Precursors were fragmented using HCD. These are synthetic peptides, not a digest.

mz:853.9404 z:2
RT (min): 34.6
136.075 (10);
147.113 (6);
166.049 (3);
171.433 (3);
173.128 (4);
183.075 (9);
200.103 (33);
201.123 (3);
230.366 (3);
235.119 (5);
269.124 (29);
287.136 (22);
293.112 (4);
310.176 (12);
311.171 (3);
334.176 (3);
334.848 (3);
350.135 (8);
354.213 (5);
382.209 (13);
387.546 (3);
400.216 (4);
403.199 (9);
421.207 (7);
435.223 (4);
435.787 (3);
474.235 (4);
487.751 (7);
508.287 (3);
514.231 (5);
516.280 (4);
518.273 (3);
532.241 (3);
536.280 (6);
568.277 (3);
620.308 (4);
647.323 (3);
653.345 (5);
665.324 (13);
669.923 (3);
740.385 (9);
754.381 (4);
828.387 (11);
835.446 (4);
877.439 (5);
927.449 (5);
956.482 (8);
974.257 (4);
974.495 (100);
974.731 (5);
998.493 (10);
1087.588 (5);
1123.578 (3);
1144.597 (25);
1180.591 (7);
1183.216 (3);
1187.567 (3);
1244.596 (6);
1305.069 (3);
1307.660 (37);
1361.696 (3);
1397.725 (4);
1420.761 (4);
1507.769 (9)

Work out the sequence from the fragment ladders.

Precursor m/z 853.9404, charge 2+, neutral mass 1705.866 Da.

Stepping through the y ions from the C-terminus, beginning from water plus a proton (19.018):
y1 147.113: +128.095 = K
y2 310.176: +163.063 = Y
y(n) 653.345: +343.169 = an unread stretch
y(n) 740.385: +87.040 = S
y(n) 877.439: +137.054 = H
y(n) 974.495: +97.056 = P
y(n) 1087.588: +113.093 = L/I
y(n) 1144.597: +57.009 = G
y(n) 1307.660: +163.063 = Y
y(n) 1420.761: +113.101 = L/I
From the final y ion to the whole peptide (MH+): 286.11 = an unread stretch

Here is the b series, read from the N-terminus and starting from a proton (1.007):
b2 200.103: +199.096 = a mass that would fit A + Q
b3 287.136: +87.033 = S
b4 400.216: +113.080 = L/I
b6 620.308: +220.092 = a mass that would fit G + Y
b(n) 1397.725: +777.417 = an unread stretch
Taking water and the last b ion from MH+ leaves 291.14 = a mass that would fit Q + Y

From these steps alone: [gap 199.096]SLYGLPHS[gap 343.169]YK. Read L as L or I.

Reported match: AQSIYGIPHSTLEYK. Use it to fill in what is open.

199.096 = AQ (calculated 199.096)
343.169 = TLE (calculated 343.174)
Its calculated mass is 1705.868 Da, and the precursor gives 1705.866.

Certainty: 99%
Fragment ions: 136.075 = imm(Y); 147.113 = y(1); 173.128 = int(SI-28); 183.075 = b(2)-17; 200.103 = b(2); 201.123 = int(SI); 235.119 = int(PH); 269.124 = b(3)-18; 287.136 = b(3); 293.112 = int(EY); 310.176 = y(2); 334.176 = int(IYG); 382.209 = b(4)-18; 400.216 = b(4); 421.207 = y(3)-18; 487.751 = y(8)^2; 536.280 = int(PHSTL); 620.308 = b(6); 653.345 = y(5); 665.324 = int(PHSTLE); 740.385 = y(6); 754.381 = y(13)^2; 877.439 = y(7); 956.482 = y(8)-18; 974.495 = y(8); 1087.588 = y(9); 1144.597 = y(10); 1307.660 = y(11); 1397.725 = b(13); 1420.761 = y(12); 1507.769 = y(13)